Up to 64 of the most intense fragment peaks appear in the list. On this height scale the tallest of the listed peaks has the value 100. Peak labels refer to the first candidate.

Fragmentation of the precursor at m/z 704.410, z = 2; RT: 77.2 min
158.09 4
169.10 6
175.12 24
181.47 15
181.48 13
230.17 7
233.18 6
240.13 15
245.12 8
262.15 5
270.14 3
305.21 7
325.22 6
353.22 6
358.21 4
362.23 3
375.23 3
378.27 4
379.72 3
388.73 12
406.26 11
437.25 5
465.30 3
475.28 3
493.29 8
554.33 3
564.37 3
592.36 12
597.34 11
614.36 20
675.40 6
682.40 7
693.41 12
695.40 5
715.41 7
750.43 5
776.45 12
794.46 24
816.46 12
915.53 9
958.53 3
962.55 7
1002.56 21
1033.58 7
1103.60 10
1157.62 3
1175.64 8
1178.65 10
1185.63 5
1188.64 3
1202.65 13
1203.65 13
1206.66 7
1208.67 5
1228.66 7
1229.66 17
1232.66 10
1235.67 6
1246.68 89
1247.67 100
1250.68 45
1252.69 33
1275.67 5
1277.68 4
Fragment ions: 158.09 -> y1-NH3 | 175.12 -> y1 | 240.13 -> int PAA | 245.12 -> y2-NH3 | 262.15 -> y2 | 270.14 -> int TPA | 305.21 -> intact tag | 353.22 -> int PAAL | 358.21 -> y7++ | 375.23 -> y3 | 378.27 -> a1 | 406.26 -> b1 | 465.30 -> a2 | 475.28 -> b2-H2O | 493.29 -> b2 | 564.37 -> a3 | 592.36 -> b3 | 597.34 -> y6-NH3 | 614.36 -> y6 | 675.40 -> b4-H2O | 693.41 -> b4 | 695.40 -> precursor-H2O++ | 715.41 -> y7 | 776.45 -> b5-H2O | 794.46 -> b5 | 816.46 -> y8 | 915.53 -> y9 | 962.55 -> b7 | 1002.56 -> y10 | 1033.58 -> b8
Possible sequences:
- [TMTpro]-TSVTTPAALSR - secure
Formula: C54[13C]7H107N15[15N]2O20; Calculated mass: 1406.8054 Da; Explained intensity: 36%; Protein: Treacle protein (Tcof1, O08784); Residues: 905-915

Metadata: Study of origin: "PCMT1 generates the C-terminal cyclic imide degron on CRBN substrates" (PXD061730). The study's record names Homo sapiens and Mus musculus. Protein cleavage by trypsin. How were the spectra acquired? On Orbitrap Eclipse, using HCD.